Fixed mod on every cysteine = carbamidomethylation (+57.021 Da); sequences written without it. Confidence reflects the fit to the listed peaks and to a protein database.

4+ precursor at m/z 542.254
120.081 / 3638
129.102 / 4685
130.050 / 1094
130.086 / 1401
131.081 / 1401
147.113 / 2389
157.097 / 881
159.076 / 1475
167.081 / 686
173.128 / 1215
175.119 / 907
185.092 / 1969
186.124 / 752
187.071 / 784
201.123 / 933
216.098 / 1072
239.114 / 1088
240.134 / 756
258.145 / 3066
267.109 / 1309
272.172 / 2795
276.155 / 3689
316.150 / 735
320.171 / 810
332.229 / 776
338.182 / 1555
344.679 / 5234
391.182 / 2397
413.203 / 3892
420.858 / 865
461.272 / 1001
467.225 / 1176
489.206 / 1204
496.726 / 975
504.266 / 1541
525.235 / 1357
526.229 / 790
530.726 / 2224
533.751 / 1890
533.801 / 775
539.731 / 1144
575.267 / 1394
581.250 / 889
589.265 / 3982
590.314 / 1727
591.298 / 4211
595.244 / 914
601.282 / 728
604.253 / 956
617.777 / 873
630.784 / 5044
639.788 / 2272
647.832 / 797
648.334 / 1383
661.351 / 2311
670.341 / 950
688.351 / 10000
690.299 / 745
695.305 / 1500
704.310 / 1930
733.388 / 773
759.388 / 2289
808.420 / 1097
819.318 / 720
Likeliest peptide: VTHETSAHEGQTEAPSIDEK (99%)
Molecular formula: C89H140N26O37
Calculated mass: 2164.9873 Da
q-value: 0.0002
Protein match: Ubiquitin carboxyl-terminal hydrolase isozyme L3 (UCHL3, P15374)
Position in protein: 146-165
Measured neutral mass: 2164.987 Da
Order not shown by the fragments: V1-T2, T5-E9
Peak assignments:
- y1-H2O, 129.102
- y1-NH3, 130.086
- SA-CO internal, 131.081
- y1, 147.113
- PS-CO internal, 157.097
- SA internal, 159.076
- PS-H2O internal, 167.081
- a2, 173.128
- PS internal, 185.092
- b2, 201.123
- TH internal, 239.114
- y2-H2O, 258.145
- HE internal, 267.109
- y2, 276.155
- SID internal, 316.150
- b3-H2O, 320.171
- b3, 338.182
- y6(2+), 344.679
- y3, 391.182
- PSID internal, 413.203
- b4, 467.225
- b9(2+), 496.726
- y4, 504.266
- b10(2+), 525.235
- b11(2+), 589.265
- y5, 591.298
- b12-H2O(2+), 630.784
- b12(2+), 639.788
- y6-H2O, 670.341
- y6, 688.351
- b13-H2O(2+), 695.305
- b13(2+), 704.310
- y7, 759.388
Likely interfering peptide: ADDKETCFAEEGKK, charge 3, m/z 543.25; its peaks: b2 187.071, y3 332.229, y4 461.272, y5 590.314, y6 661.351, y7 808.420

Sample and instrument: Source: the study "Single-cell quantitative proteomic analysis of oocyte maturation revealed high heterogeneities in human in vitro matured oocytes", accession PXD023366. The sample originates from Homo sapiens. Recorded for this sample: material: oocyte (single cell); time: germinal vesicle stage; treatment: none (immature). Peptides were produced with trypsin as the protease. Note that the data were acquired on Q Exactive HF with HCD fragmentation.